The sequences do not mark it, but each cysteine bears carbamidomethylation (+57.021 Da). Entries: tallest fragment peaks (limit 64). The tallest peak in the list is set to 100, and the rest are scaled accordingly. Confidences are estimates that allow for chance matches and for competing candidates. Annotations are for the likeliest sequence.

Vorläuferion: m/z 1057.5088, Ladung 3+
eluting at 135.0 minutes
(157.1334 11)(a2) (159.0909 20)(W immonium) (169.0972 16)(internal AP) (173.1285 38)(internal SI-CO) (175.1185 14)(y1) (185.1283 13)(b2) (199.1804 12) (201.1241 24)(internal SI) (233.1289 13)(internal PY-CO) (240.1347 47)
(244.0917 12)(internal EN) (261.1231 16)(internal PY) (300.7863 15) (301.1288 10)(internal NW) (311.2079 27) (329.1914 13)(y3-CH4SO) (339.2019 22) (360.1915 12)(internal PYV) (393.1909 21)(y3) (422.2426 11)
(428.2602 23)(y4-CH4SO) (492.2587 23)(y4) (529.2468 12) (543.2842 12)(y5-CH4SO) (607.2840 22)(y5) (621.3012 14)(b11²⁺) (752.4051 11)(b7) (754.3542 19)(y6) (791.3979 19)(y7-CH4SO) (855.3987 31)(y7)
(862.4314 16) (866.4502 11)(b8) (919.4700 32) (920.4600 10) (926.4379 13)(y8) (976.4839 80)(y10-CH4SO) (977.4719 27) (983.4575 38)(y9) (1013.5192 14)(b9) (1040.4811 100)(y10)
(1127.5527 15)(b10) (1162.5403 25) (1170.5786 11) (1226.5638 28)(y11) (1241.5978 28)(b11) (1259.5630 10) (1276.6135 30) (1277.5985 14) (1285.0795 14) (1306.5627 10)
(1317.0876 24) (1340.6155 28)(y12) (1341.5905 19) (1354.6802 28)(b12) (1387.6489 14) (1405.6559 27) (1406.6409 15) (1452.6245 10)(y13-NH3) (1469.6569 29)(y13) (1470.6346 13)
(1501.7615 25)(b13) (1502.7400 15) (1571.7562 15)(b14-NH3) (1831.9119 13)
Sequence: IAPYVAHNFNNLFSIENWGGATFDVAM(+15.99)R 99%
Mods: oxidation on M27; Elemental formula: C145H208N38O41S; Error: -1.1 ppm; Explained intensity: 64%; Cleavages seen: 20 of 27; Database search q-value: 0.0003; Taxon: Rattus norvegicus

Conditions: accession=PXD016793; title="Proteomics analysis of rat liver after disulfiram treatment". The specimen is from Rattus norvegicus. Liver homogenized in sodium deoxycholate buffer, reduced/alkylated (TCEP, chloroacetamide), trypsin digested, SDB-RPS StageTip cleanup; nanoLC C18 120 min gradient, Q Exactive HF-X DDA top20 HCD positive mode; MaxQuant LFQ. Recorded for this sample: strain: Sprague-Dawley; material: liver; treatment: none (standard diet alone); dose: 0 mg/kg body weight; medium: standard diet; time: 12 weeks. Protein digestion was performed with trypsin. Fragmentation | HCD.